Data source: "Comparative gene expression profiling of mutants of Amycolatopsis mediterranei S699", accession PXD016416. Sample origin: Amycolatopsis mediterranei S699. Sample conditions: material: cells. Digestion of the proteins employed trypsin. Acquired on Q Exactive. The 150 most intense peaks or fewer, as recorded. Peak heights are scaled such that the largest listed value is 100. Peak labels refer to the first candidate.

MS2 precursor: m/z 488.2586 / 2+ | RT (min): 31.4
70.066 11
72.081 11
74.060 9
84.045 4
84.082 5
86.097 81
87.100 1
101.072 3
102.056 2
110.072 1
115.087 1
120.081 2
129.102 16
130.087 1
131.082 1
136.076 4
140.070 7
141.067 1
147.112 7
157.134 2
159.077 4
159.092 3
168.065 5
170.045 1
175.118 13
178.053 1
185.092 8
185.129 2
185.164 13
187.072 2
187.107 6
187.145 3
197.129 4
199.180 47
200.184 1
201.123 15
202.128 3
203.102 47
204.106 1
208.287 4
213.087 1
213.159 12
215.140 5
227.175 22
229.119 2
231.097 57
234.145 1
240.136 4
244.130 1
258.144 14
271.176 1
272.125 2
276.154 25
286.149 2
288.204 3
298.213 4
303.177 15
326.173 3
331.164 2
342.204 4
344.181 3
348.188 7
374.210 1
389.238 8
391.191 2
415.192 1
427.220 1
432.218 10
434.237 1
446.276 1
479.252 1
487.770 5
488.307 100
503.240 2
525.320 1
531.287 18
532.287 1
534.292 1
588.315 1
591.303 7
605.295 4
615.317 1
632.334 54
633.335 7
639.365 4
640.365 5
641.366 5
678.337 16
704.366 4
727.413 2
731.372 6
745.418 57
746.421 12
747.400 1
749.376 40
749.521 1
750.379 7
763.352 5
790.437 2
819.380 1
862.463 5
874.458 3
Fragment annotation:
175.118	y1
303.177	y2
432.218	y3
531.287	y4
632.334	y5
745.418	y6
874.458	y7
231.097	b2
344.181	b3
286.149	y2-NH3
415.192	y3-NH3
727.413	y6-H2O
213.087	b2-H2O
326.173	b3-H2O
427.220	b4-H2O
74.060	a1
203.102	a2
479.252	prec-H2O(2+)
187.145	int IT-CO
197.129	int IT-H2O
201.123	int TV
215.140	int IT
229.119	int VE
72.081	imm. V
84.045	imm. E-H2O
86.097	imm. L/I
101.072	imm. Q
102.056	imm. E
87.100	imm. L/I+i
202.128	int TV+i
204.106	a2+i
532.287	y4+i
633.335	y5+i
746.421	y6+i
Sequences that fit:
1. TEITVEQR, near certain
Modifications: none; Formula: C40H70N12O16; Theoretical neutral mass: 974.5033 Da; Explained intensity: 48%; From protein: Anti-sigma factor (RAM_40975, A0A9R0P5E5); Position in protein: 97-104; Taxon: Amycolatopsis mediterranei; Order not shown by the fragments: none
Probable co-eluting peptide: LLASGSVNSK (2+, m/z 488.28): y1 147.112, b2 227.175, y2 234.145, b3 298.213, y3 348.188, y6 591.303, y7 678.337, y8 749.376, y9 862.463